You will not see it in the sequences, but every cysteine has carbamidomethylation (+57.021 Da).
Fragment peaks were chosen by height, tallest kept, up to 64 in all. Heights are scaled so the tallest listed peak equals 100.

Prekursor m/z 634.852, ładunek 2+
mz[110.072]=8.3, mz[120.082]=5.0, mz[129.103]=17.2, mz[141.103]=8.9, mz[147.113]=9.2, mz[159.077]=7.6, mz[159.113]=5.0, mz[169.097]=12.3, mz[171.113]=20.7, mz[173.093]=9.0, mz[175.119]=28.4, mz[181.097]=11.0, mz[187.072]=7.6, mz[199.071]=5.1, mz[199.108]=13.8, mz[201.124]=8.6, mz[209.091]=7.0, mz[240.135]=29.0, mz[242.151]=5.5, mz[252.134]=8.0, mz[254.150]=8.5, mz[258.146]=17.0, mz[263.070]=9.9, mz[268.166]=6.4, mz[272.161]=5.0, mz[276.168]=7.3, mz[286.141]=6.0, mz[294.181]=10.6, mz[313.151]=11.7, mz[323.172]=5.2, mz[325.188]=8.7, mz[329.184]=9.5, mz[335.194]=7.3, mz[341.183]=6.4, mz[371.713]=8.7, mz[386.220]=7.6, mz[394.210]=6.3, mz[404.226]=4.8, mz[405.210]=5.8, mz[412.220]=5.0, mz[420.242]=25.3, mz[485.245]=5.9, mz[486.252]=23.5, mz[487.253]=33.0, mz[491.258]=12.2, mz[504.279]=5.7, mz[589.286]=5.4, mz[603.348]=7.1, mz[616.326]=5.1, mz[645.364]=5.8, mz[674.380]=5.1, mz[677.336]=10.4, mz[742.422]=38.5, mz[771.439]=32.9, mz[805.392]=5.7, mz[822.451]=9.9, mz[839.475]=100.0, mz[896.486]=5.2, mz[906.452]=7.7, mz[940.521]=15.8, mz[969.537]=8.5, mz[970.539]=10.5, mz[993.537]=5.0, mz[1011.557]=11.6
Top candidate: ASVATPPAANITR
Est. probability: 99%
Modified residues: none
Explained intensity: 53%
Backbone bonds with an ion: 8 of 12
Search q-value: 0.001
From protein: Large ribosomal subunit protein uL4m (yml6, V5IMN1)
Position in protein: 41-53
Protein's organism: Neurospora crassa
Precursor neutral mass: 1267.689 Da
Termini: one end was not made by the enzyme
Order not fixed by the main ion series: A1-S2, A8-I11
Explained peaks: 141.10 (int. PA-CO); 159.08 (b2); 169.10 (int. PA); 171.11 (int. VA); 173.09 (int. AT); 175.12 (y1); 181.10 (int. TP-H2O); 199.11 (int. TP); 240.14 (b3-H2O); 254.15 (int. VAT-H2O); 258.15 (b3); 272.16 (int. VAT); 276.17 (y2); 329.18 (b4); 371.71 (y7(2+)); 412.22 (b5-H2O); 420.24 (y8(2+)); 645.36 (y6); 742.42 (y7); 822.45 (y8-NH3); 839.48 (y8); 940.52 (y9); 993.54 (b11); 1011.56 (y10)

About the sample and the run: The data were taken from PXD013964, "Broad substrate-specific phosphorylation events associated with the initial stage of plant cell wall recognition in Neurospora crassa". Source species: Neurospora crassa. Proteins were proteolysed with trypsin. Recorded on Q Exactive.